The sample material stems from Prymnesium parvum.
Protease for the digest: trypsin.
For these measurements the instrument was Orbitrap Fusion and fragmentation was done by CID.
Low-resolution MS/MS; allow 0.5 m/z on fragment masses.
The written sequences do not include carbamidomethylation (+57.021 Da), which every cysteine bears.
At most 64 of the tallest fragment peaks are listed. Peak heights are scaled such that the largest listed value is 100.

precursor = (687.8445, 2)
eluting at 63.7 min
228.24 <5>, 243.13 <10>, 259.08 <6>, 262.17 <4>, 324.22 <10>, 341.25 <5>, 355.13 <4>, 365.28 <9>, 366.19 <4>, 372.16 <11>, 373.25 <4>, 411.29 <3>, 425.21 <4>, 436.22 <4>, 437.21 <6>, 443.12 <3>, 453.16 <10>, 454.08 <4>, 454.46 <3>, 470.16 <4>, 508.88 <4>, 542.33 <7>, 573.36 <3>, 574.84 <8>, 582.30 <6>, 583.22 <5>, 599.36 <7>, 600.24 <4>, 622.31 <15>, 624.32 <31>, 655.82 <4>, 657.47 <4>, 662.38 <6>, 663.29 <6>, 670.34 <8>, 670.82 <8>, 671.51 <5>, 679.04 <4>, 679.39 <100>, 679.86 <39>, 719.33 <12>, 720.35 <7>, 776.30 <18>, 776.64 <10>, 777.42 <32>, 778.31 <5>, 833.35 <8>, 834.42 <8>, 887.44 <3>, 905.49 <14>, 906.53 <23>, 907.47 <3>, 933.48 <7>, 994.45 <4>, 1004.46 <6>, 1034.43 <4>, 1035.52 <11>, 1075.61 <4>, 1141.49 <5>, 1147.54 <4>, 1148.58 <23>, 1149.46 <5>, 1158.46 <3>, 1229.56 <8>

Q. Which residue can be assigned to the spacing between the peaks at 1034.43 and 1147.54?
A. Here the gap is 113.11, a match for leucine or isoleucine (L/I) with its residue mass of 113.08.

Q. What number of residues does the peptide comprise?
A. Residue count: 13.

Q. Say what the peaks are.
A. y3+ +FAK (365.28); y4+ +A (436.22); y6+ +PE (662.38); y7+ +G (719.33); y8+ +G (776.30); y9+ +E (905.49); y10+ +E (1034.43); y11+ +L (1147.54); b2+ +QV (228.24); b3+ +L (341.25); b4+ +E (470.16); b5+ +E (599.36); y9-H2O+ (887.44); y12-NH3+ (1229.56); b3-NH3+ (324.22); b5-NH3+ (582.30); b4-NH3+ or y9++ (453.16); y7+ isotope (720.35)

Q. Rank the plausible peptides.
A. {"QVLEEGGPEAFAK": 0.99}

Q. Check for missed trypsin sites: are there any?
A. Zero.

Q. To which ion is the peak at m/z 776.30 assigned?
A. m/z 776.30 corresponds to y8+, i.e. the last 8 residues (GGPEAFAK), charge 1+.

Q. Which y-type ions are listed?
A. y3, y4, y6, y7, y8, y9, y10 and y11.

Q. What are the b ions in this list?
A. b2, b3, b4 and b5.